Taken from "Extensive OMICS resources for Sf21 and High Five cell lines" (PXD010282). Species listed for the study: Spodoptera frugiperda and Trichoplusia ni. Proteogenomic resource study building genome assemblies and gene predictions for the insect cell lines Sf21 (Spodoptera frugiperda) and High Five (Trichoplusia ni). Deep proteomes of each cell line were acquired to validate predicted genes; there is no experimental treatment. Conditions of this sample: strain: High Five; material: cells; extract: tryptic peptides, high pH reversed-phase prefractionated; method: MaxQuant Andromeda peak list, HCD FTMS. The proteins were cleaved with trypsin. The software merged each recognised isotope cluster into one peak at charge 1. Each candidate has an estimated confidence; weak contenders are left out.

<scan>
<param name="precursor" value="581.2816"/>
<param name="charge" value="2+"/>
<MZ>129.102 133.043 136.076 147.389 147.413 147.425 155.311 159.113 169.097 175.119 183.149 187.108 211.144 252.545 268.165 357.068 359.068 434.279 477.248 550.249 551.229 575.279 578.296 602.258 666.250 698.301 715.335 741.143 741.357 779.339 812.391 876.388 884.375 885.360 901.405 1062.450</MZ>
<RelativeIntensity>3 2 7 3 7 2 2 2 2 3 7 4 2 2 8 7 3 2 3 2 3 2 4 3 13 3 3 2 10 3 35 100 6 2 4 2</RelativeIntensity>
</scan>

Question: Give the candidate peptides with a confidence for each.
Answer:
* VSVPIDM(ox)NDR, confident, 99%

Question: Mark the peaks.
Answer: y1+ (175.119) | y4+ (551.229) | y5+ (666.250) | y6+ (779.339) | y7+ (876.388) | b2+ (187.108) | y5-CH4SO+ (602.258) | y6-CH4SO+ (715.335) | y7-CH4SO+ (812.391) | b2-H2O+ (169.097) | b3-H2O+ (268.165) | a2+ (159.113) | int. PI-CO (183.149) | int. PI (211.144)

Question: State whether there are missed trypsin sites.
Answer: No.

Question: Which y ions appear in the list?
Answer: y1, y4, y5, y6 and y7.

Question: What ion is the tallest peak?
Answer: The ion y7+ gives the peak at m/z 876.388; it corresponds to the last 7 residues (PIDMNDR), charge 1+.